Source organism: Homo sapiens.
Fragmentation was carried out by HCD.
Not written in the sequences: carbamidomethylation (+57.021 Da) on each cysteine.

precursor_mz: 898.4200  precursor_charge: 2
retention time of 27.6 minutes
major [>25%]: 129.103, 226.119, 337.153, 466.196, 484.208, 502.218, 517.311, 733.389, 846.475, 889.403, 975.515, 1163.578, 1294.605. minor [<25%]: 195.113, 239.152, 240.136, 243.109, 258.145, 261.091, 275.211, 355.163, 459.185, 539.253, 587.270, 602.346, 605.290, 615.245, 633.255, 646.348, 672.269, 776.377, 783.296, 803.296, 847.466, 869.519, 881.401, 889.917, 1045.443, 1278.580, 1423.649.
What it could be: {"EDKEMGMEISENQKK": 0.99}
Modifications: none
Share of listed intensity explained: 77%
Bonds covered: 10 of 14
Protein: Spermatogenesis-associated protein 13 (SPATA13, Q96N96)
Taxon: Homo sapiens
Residues the ladder does not order: E1-D2, G6-M7, N12-Q13
Explained peaks:
y1-H2O: 129.103
y10: 1163.578
b4-H2O: 484.208
y6: 733.389
y11: 1294.605
y8: 975.515
b4: 502.218
precursor-H2O++: 889.403
y7: 846.475
y4: 517.311
precursor-NH3++: 889.917
int(KE-H2O): 240.136
int(NQ): 243.109
b3-H2O: 355.163
y2: 275.211
y13++: 776.377
y5: 646.348
b5-H2O: 615.245
y12: 1423.649
b5: 633.255
int(SENQ): 459.185
b6-H2O: 672.269
int(KE): 258.145
b7-H2O: 803.296
b9-H2O: 1045.443
int(EM): 261.091